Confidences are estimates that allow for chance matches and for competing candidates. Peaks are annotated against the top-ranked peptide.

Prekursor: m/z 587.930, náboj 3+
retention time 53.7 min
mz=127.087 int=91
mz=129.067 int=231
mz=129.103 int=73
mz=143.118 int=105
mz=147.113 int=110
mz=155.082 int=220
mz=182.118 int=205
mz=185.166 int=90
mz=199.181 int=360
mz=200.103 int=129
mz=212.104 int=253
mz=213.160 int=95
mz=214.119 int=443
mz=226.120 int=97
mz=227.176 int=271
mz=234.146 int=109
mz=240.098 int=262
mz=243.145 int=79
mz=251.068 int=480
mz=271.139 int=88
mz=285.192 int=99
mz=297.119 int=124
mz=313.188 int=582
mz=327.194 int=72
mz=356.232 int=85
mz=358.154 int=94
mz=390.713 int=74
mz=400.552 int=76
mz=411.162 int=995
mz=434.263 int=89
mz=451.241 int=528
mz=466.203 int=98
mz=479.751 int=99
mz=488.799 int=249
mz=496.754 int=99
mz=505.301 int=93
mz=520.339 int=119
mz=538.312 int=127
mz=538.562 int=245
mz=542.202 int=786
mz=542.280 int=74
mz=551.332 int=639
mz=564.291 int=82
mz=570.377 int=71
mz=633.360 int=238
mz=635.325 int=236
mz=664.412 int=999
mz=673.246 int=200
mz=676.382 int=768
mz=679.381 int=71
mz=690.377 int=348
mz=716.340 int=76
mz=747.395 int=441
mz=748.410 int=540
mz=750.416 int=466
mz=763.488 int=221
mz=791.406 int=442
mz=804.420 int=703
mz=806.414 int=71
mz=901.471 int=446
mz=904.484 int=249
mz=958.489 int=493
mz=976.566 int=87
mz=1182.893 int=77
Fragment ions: 411.162 (b5), 542.202 (b6), 804.420 (y10), 451.241 (y11^2+), 958.489 (y12), 901.471 (y11), 747.395 (y9), 690.377 (y8), 240.098 (b2), 212.104 (a2), 633.360 (y7), 673.246 (b7), 200.103 (internal GAA), 297.119 (b3), 147.113 (y1), 234.146 (y2), 479.751 (y12^2+), 505.301 (y5), 434.263 (y4), 129.103 (y1-18)
Best candidate: (-17.03)-QQGGGMMMGPGGGGAASLSK
Assignment confidence: very high
Elemental formula: C70H116N22O25S3 | Theoretical neutral mass: 1760.7644 Da | Matched intensity: 39% | Cleavages seen: 15 of 19 | Source protein: AT-rich interactive domain-containing protein 1B (ARID1B, Q8NFD5) | Position in protein: 456-475 | Neutral mass: 1760.768 Da | Order not fixed by the main ion series: Q1-Q2, G14-A15, S17-L18

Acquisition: Source species: Homo sapiens. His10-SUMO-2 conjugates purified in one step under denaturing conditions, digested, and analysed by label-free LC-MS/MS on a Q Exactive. The sample: strain: U2OS; extract: His10-SUMO-2 conjugate purification (denaturing). The peptides come from proteins digested with trypsin. The experiment used HCD for fragmentation.